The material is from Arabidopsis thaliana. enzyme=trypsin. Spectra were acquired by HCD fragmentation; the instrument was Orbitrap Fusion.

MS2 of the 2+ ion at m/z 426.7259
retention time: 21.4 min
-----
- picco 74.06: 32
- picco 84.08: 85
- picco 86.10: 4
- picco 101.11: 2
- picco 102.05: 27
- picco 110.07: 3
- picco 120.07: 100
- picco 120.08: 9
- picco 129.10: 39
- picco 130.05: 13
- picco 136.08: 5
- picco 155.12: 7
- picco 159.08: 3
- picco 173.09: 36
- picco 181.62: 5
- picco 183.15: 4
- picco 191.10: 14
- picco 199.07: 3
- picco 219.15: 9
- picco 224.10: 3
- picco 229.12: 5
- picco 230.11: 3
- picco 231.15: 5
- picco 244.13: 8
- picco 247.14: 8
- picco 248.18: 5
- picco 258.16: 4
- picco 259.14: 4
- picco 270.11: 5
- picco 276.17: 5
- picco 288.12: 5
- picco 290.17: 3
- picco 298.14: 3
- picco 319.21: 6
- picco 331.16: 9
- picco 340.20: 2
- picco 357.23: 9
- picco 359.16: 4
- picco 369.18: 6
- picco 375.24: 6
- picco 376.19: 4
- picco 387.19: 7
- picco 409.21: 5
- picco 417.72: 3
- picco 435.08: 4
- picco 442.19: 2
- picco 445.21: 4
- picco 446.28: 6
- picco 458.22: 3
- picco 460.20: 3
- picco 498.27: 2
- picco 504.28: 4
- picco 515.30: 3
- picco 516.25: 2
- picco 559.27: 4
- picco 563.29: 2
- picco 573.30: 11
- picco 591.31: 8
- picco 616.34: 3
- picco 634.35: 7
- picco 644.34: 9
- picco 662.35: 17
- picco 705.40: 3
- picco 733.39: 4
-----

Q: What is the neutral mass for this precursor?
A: Subtract 1.00728 from the m/z and multiply the result by 2: 851.437 Da.

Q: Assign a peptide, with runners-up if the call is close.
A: KFVESAAT (prob. 99%)

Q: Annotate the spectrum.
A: 120.07 y1; 191.10 y2; 276.17 b2; 375.24 b3; 504.28 b4; 591.31 b5; 662.35 b6; 733.39 b7; 102.05 y1-H2O; 173.09 y2-H2O; 244.13 y3-H2O; 331.16 y4-H2O; 460.20 y5-H2O; 559.27 y6-H2O; 258.16 b2-H2O; 259.14 b2-NH3; 357.23 b3-H2O; 573.30 b5-H2O; 644.34 b6-H2O; 101.11 a1; 248.18 a2; 634.35 a6; 705.40 a7; 417.72 precursor-H2O^2+; 159.08 internal SA; 219.15 internal FV-CO; 229.12 internal VE; 230.11 internal SAA; 247.14 internal FV; 270.11 internal ESA-H2O; 288.12 internal ESA; 359.16 internal ESAA; 376.19 internal FVE; 74.06 immonium T; 84.08 immonium K-NH3; 120.08 immonium F

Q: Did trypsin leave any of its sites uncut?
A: The sequence shows 1: after K1.

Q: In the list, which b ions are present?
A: b2, b3, b4, b5, b6 and b7.